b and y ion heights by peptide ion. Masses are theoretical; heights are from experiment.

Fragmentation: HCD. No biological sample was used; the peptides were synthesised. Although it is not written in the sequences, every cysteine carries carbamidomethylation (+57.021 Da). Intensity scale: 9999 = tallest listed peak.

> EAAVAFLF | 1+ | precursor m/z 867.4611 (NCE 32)
[166.09,300] (y1)
[201.09,2800] (b2)
[272.12,9999] (b3)
[279.17,3100] (y2)
[371.19,5400] (b4)
[442.23,5898] (b5)
[589.30,2800] (b6)
[702.38,500] (b7)

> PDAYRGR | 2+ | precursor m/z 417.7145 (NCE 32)
[175.12,1400] (y1)
[213.09,1200] (b2)
[232.14,700] (y2)
[276.16,200] (y4^2)
[284.12,400] (b3)
[311.67,9999] (y5^2)
[369.19,500] (y6^2)
[551.30,200] (y4)
[622.34,500] (y5)
[660.31,300] (b6)
[737.37,600] (y6)

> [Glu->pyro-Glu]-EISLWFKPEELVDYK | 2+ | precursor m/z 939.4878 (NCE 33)
[147.11,3401] (y1)
[225.12,200] (b2)
[310.18,9999] (y2)
[312.16,2099] (b3)
[425.20,1400] (y3)
[496.75,200] (y8^2)
[524.27,1200] (y4)
[560.80,400] (y9^2)
[611.32,6699] (b5)
[637.36,700] (y5)
[727.37,500] (y11^2)
[758.39,700] (b6)
[766.40,500] (y6)
[783.91,200] (y12^2)
[827.43,100] (y13^2)
[895.44,200] (y7)
[983.53,100] (b8)
[992.49,4899] (y8)
[1112.58,100] (b9)
[1120.59,1600] (y9)
[1241.62,400] (b10)
[1267.66,1600] (y10)
[1354.70,200] (b11)
[1453.77,600] (b12)
[1568.80,800] (b13)

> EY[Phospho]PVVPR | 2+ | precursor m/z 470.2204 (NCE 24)
[175.12,300] (y1)
[272.17,9999] (y2)
[284.18,5200] (y5^2)
[371.24,2900] (y3)
[373.08,1800] (b2)
[405.70,200] (y6^2)
[470.31,800] (y4)
[567.36,7099] (y5)
[569.20,100] (b4)
[668.27,100] (b5)
[810.39,100] (y6)

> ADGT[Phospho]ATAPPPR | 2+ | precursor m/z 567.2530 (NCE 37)
[175.12,1600] (y1)
[187.07,900] (b2)
[272.17,1100] (y2)
[369.22,1200] (y3)
[466.28,9999] (y4)
[537.31,3798] (y5)
[638.36,4199] (y6)
[709.40,1200] (y7)

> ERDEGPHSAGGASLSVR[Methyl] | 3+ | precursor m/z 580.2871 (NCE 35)
[189.13,2500] (y1)
[286.15,300] (b2)
[288.20,200] (y2)
[294.12,100] (b5^2)
[342.65,600] (b6^2)
[375.24,900] (y3)
[401.18,1700] (b3)
[411.18,7299] (b7^2)
[454.70,4699] (b8^2)
[488.32,700] (y4)
[490.22,800] (b9^2)
[518.73,1300] (b10^2)
[528.28,200] (y11^2)
[530.22,1400] (b4)
[547.24,1200] (b11^2)
[575.35,2199] (y5)
[582.76,600] (b12^2)
[587.24,9999] (b5)
[605.32,200] (y13^2)
[626.27,400] (b13^2)
[646.39,1200] (y6)
[684.29,2600] (b6)
[703.41,2500] (y7)
[727.36,200] (y15^2)
[760.43,8900] (y8)
[821.35,900] (b7)
[831.47,5898] (y9)
[918.50,7499] (y10)
[1055.56,700] (y11)

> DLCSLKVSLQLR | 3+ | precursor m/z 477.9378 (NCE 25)
[175.12,100] (y1)
[229.12,900] (b2)
[288.20,200] (y2)
[389.15,300] (b3)
[416.26,700] (y3)
[422.27,500] (y7^2)
[478.82,300] (y8^2)
[522.33,2400] (y9^2)
[529.35,500] (y4)
[589.27,100] (b5)
[602.35,9999] (y10^2)
[616.38,1200] (y5)
[658.89,100] (y11^2)
[715.45,800] (y6)
[843.54,300] (y7)

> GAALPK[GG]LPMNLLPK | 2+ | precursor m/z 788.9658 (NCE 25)
[200.10,1700] (b3)
[244.17,1500] (y2)
[313.19,1000] (b4)
[357.25,200] (y3)
[410.24,100] (b5)
[632.88,9999] (y10^2)
[652.38,200] (b6)
[689.42,2099] (y11^2)
[724.94,100] (y12^2)
[765.46,700] (b7)
[812.47,1400] (y7)
[925.55,500] (y8)
[1167.69,200] (y9)
[1220.68,200] (b11)
[1264.74,4599] (y10)
[1333.77,700] (b12)

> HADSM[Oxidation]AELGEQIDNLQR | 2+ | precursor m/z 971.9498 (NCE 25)
[175.12,2273] (y1)
[209.10,9545] (b2)
[303.18,1817] (y2)
[324.13,4091] (b3)
[411.16,1363] (b4)
[416.26,909] (y3)
[530.30,9091] (y4)
[558.20,2273] (b5)
[629.23,2727] (b6)
[645.33,3635] (y5)
[758.28,5000] (b7)
[758.42,1817] (y6)
[871.36,6362] (b8)
[886.47,4091] (y7)
[903.42,1363] (y16^2)
[928.38,1363] (b9)
[1015.52,1817] (y8)
[1057.43,2727] (b10)
[1072.54,9999] (y9)
[1185.48,1363] (b11)
[1185.62,5908] (y10)
[1298.57,1363] (b12)
[1314.66,3181] (y11)
[1385.70,3181] (y12)
[1413.60,4091] (b13)
[1527.64,454] (b14)
[1532.74,1363] (y13)
[1619.77,2727] (y14)
[1640.72,909] (b15)
[1734.80,5454] (y15)
[1768.78,1363] (b16)
[1805.83,909] (y16)

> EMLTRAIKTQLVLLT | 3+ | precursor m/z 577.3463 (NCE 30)
[120.07,9999] (y1)
[233.15,3300] (y2)
[261.09,1600] (b2)
[374.17,400] (b3)
[522.80,200] (b9^2)
[586.83,1200] (b10^2)
[631.32,600] (b5)
[643.37,3501] (b11^2)
[692.90,3401] (b12^2)
[702.36,700] (b6)
[749.44,4799] (b13^2)
[815.44,8700] (b7)
[943.54,1500] (b8)
[1172.65,300] (b10)

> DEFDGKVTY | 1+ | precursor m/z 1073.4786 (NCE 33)
[245.08,7797] (b2)
[392.15,1899] (b3)
[507.17,2900] (b4)
[510.29,1200] (y4)
[564.19,2800] (b5)
[567.31,1300] (y5)
[682.34,400] (y6)
[692.29,2400] (b6)
[791.36,9999] (b7)
[829.41,400] (y7)
[892.40,1899] (b8)
[958.45,200] (y8)

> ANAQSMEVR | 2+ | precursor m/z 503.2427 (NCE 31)
[175.12,1000] (y1)
[186.09,5097] (b2)
[257.12,3100] (b3)
[274.19,1800] (y2)
[375.18,100] (y6^2)
[403.23,1100] (y3)
[410.70,300] (y7^2)
[534.27,1999] (y4)
[621.30,9999] (y5)
[749.36,5000] (y6)
[820.40,6498] (y7)
[934.44,100] (y8)

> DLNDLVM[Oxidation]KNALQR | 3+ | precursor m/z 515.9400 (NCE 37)
[175.12,3899] (y1)
[229.12,5800] (b2)
[303.18,3000] (y2)
[343.16,9198] (b3)
[365.22,1400] (y6^2)
[416.26,4499] (y3)
[438.74,3200] (y7^2)
[458.19,900] (b4)
[487.30,5800] (y4)
[488.27,2700] (y8^2)
[544.82,1800] (y9^2)
[601.34,9999] (y5)
[602.33,3701] (y10^2)
[659.35,2300] (y11^2)
[729.44,7001] (y6)
[876.47,3401] (y7)
[975.54,1400] (y8)
[1088.62,200] (y9)